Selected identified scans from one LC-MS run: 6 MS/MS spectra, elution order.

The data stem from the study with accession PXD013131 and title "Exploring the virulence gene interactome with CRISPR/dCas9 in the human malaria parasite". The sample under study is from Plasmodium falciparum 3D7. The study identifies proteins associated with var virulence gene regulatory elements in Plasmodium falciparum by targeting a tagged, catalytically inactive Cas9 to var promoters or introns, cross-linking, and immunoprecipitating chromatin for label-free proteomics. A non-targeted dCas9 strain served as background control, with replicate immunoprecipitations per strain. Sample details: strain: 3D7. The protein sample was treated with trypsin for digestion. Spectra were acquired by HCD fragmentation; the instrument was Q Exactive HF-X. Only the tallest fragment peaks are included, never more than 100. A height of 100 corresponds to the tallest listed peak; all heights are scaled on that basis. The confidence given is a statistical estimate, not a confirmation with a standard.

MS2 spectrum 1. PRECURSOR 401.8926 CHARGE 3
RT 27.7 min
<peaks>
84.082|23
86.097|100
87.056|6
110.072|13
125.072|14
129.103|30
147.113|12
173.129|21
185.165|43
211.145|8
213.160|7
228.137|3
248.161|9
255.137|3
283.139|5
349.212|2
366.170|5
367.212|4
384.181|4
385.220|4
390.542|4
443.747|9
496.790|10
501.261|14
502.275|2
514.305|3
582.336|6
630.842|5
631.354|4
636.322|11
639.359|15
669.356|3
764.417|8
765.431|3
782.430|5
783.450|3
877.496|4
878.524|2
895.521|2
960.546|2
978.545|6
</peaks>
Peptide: NPPLLFHHTK
Confidence in the match: very high, 99%
Backbone bonds with an ion: 7 of 9 | Source protein: Eukaryotic translation initiation factor 3 subunit D (PF3D7_1007900, Q8IJW4) | Organism: Plasmodium falciparum
Fragment assignments:
84.082 → imm. K-NH3
86.097 → imm. L/I
87.056 → a1+
110.072 → imm. H
129.103 → y1-H2O+
147.113 → y1+
211.145 → PL internal
248.161 → y2+
367.212 → y3-H2O+
385.220 → y3+
496.790 → y8++
669.356 → y5+
764.417 → y6-H2O+
782.430 → y6+
877.496 → y7-H2O+
895.521 → y7+

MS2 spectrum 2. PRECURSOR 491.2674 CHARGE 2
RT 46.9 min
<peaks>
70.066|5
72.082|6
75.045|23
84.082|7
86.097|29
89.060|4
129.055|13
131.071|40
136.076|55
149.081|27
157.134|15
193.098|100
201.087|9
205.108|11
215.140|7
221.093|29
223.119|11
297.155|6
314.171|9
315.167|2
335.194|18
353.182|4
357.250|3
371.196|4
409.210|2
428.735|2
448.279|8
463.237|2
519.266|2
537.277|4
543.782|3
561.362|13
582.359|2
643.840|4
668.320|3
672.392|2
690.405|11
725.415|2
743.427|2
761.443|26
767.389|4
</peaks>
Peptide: GYAELLSTK
Confidence in the match: very high, 99%
Backbone bonds with an ion: 5 of 8 | Source protein: Eukaryotic translation initiation factor 3 subunit C (PF3D7_1206200, Q8I5Y3) | Organism: Plasmodium falciparum
Fragment assignments:
84.082 → imm. K-NH3
86.097 → imm. L/I
136.076 → imm. Y
193.098 → a2+
201.087 → AE internal
221.093 → b2+
314.171 → AEL internal
335.194 → y3+
448.279 → y4+
561.362 → y5+
672.392 → y6-H2O+
690.405 → y6+
743.427 → y7-H2O+
761.443 → y7+

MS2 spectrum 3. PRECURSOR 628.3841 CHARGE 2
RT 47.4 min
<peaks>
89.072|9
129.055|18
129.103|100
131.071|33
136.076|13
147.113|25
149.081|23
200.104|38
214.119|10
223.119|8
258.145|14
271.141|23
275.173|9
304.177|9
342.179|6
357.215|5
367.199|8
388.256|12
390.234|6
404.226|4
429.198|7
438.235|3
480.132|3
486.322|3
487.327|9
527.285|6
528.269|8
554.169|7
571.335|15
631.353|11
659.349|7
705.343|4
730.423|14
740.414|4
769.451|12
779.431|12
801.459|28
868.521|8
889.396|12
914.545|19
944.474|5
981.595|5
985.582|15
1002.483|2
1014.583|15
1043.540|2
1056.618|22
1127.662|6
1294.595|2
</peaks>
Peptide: KIDEALVVLQK
Confidence in the match: very high, 99%
Backbone bonds with an ion: 7 of 10 | Source protein: Polyadenylate-binding protein (PF3D7_1224300, Q8I5H4) | Organism: Plasmodium falciparum
Fragment assignments:
129.103 → y1-H2O+
147.113 → y1+
258.145 → y2-NH3+
275.173 → y2+
357.215 → b3+
388.256 → y3+
487.327 → y4+
769.451 → b7+
868.521 → b8+
981.595 → b9+
1014.583 → y9+
1127.662 → y10+

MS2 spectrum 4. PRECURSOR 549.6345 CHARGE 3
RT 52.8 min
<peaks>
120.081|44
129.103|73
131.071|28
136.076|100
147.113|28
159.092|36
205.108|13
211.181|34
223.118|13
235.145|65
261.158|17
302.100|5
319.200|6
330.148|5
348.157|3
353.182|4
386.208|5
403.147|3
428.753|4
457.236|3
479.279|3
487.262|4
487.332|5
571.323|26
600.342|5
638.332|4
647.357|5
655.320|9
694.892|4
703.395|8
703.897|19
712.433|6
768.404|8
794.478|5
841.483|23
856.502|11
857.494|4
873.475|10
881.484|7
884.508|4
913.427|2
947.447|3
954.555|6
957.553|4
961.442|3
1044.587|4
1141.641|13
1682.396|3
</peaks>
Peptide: YVSGVPSYAHVLINK
Confidence in the match: very high, 99%
Backbone bonds with an ion: 6 of 14 | Source protein: Uncharacterized protein (PF3D7_0212500, O96205) | Organism: Plasmodium falciparum
Fragment assignments:
129.103 → y1-H2O+
136.076 → imm. Y
147.113 → y1+
235.145 → a2+
261.158 → y2+
330.148 → PSY-H2O internal
348.157 → PSY internal
479.279 → y8++
487.332 → y4+
571.323 → y10++
655.320 → PSYAHV internal
957.553 → y8+
1044.587 → y9+
1141.641 → y10+

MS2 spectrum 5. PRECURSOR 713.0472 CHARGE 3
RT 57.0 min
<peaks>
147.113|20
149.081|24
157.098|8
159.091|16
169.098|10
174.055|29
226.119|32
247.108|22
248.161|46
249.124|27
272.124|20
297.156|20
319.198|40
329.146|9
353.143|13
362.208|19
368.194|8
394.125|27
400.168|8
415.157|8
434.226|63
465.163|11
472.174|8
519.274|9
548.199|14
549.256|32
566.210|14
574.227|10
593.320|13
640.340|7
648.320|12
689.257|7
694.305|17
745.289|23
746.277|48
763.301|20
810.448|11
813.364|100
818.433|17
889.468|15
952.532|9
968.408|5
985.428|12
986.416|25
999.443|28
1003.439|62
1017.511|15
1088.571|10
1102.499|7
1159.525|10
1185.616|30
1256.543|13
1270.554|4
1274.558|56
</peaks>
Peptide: LQNIGGGVAAAPAGAAAVETAEAK
Confidence in the match: high, 90%
Backbone bonds with an ion: 10 of 23 | Source protein: Large ribosomal subunit protein P2 (MAL3P3.19, O00806) | Organism: Plasmodium falciparum
Fragment assignments:
147.113 → y1+
519.274 → y5+
593.320 → y13++
640.340 → b7+
648.320 → y6+
810.448 → b9+
818.433 → y8+
889.468 → y9+
952.532 → b11+
1017.511 → y11+
1088.571 → y12+
1185.616 → y13+

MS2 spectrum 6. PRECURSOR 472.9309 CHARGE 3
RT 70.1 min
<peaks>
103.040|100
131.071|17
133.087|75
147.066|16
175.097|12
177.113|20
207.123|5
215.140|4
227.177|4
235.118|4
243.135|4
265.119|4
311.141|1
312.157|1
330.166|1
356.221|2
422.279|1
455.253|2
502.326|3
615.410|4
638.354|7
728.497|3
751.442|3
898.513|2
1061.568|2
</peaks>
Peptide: ILEYFISEFKK
Confidence in the match: high, 90%
Backbone bonds with an ion: 6 of 10 | Source protein: Heat shock protein 70 (PF3D7_1134000, Q8II24) | Organism: Plasmodium falciparum
Fragment assignments:
227.177 → b2+
356.221 → b3+
422.279 → y3+
638.354 → y5+
751.442 → y6+
898.513 → y7+
1061.568 → y8+